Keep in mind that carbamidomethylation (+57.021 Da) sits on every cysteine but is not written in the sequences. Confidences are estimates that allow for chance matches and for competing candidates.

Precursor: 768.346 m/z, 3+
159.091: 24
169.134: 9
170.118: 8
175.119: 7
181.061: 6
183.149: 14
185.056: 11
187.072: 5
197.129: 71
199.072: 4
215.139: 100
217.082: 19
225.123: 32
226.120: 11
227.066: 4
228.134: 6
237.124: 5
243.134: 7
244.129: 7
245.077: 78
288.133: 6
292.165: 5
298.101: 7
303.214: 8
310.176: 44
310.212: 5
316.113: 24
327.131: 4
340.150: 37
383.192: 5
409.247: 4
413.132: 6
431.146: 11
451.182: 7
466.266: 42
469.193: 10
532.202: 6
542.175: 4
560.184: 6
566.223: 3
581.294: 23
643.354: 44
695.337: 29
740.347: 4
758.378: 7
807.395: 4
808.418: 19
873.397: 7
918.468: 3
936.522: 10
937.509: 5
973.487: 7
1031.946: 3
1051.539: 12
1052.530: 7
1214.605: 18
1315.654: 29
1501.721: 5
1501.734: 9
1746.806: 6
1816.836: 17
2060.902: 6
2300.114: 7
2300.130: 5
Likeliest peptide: EIDEADEWTYDKINN[+0.9840]GVYK
Confidence: near certain
Modifications: deamidation on N15; Chemical formula: C102H147N23O38; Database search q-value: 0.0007; Species: Verticillium dahliae; Order not shown by the fragments: E1-I2, D3-E4, D6-E7, Y18-K19
Explained peaks:
imm. W 159.091
int. AD 187.072
a2+ 215.139
int. DE-CO 217.082
b2-H2O+ 225.123
int. DE-H2O 227.066
int. IN 228.134
b2+ 243.134
int. DK 244.129
int. DE 245.077
int. WT 288.133
y2-H2O+ 292.165
int. DEA-H2O 298.101
y2+ 310.176
int. DEA 316.113
b3-H2O+ 340.150
y3+ 409.247
y4+ 466.266
b4-H2O+ 469.193
int. DEWT 532.202
int. WTYD 566.223
y5+ 581.294
y6+ 695.337
y7+ 808.418
y14++ 873.397
y8+ 936.522
y9+ 1051.539
y10+ 1214.605
y11+ 1315.654
y12+ 1501.734
y15+ 1816.836
y17+ 2060.902

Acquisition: Origin (species): Verticillium dahliae JR2. Mycelium grown 5 days in potato dextrose medium; protein extraction, GFP-Trap agarose pull-down, chloroform-methanol extraction, trypsin digest with RapiGest, StageTip cleanup; nanoLC-MS/MS on Q Exactive HF (HCD), MaxQuant/Perseus label-free analysis. Conditions of this sample: strain: JR2; material: mycelium; medium: potato dextrose medium; time: 5 days growth; extract: GFP-Trap pull-down eluate. The peptides result from digestion with trypsin. Data were collected on Q Exactive HF. Processing: isotope clusters collapsed and converted to charge 1; other peaks left as measured.